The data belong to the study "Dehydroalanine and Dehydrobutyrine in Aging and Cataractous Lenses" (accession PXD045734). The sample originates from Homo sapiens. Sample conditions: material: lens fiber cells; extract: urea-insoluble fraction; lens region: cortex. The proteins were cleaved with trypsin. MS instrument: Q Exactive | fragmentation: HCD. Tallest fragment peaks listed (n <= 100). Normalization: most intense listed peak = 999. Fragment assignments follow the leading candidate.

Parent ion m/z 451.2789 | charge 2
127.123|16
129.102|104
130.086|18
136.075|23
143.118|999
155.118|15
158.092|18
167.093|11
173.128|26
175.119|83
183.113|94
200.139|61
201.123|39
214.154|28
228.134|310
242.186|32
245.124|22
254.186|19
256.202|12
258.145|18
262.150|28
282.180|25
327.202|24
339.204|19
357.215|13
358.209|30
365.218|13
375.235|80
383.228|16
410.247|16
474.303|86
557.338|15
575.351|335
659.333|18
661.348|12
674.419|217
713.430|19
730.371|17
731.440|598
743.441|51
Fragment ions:
a1: 143.118
y1-NH3: 158.092
int VT-CO: 173.128
y1: 175.119
int VT-H2O: 183.113
a2: 200.139
int VT: 201.123
b2: 228.134
y2-NH3: 245.124
int GVT: 258.145
y2: 262.150
b3: 327.202
y7-H2O(2+): 357.215
y3-NH3: 358.209
y3: 375.235
y4: 474.303
y5-H2O: 557.338
y5: 575.351
y6: 674.419
y7-H2O: 713.430
y7: 731.440
Call: (cam)-IGVTVLSR
Estimated confidence: 45%
Other contenders: (cam)-LGVTVLSR, 45%
Leucine and isoleucine cannot be told apart here.
Observed mass: 900.543 Da